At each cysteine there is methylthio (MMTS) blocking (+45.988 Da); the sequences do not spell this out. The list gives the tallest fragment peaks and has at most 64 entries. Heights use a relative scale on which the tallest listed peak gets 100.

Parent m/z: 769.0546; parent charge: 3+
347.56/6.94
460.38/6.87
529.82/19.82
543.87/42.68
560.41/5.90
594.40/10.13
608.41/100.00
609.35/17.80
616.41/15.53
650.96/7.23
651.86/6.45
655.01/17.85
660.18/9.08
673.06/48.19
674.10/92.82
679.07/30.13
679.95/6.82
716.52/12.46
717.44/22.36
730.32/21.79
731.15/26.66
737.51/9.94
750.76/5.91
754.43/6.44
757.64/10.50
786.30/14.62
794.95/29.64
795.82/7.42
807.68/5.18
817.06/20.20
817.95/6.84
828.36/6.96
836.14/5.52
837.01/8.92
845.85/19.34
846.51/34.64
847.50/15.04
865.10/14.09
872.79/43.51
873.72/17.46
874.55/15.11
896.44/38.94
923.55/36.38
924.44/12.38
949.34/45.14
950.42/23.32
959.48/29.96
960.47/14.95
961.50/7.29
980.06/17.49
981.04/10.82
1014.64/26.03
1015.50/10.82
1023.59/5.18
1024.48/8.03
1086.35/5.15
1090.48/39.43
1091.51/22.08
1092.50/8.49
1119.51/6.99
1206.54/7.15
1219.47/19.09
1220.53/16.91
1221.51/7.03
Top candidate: TREGNDLYHEMIETGVISLK, almost certain
PTMs: none; Calculated monoisotopic mass: 2304.1420 Da; Share of listed intensity explained: 67%; Bonds covered: 13 of 19; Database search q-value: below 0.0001; Organism: Bemisia tabaci; Measured neutral mass: 2304.142 Da; Stretches of unproven order: T1-R2, E3-D6, G15-V16, L19-K20
Fragment assignments:
b10^2+	608.41
b11^2+	674.10
b6	673.06
b8	949.34
b9^2+	543.87
y10	1090.48
b16^2+	923.55
y8	846.51
y12^2+	679.07
y9	959.48
b13^2+	794.95
b18-H2O^2+	1014.64
b8 isotope	950.42
y7	717.44
y10 isotope	1091.51
b12^2+	730.32
y14^2+	817.06
b14^2+	845.85
y11	1219.47
b17^2+	980.06
y11 isotope	1220.53
y6	616.41
y8 isotope	847.50
y9 isotope	960.47
b7	786.30
y18^2+	1024.48
y8-H2O	828.36
y4	460.38
b18^2+	1023.59
b9	1086.35

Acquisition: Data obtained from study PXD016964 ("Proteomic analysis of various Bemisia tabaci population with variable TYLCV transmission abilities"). Sample source (organism): Bemisia tabaci. Proteins were cut into peptides with trypsin. What were the spectra measured on? LTQ Orbitrap Velos. Fragments were measured at unit resolution, so match them within 0.5 m/z.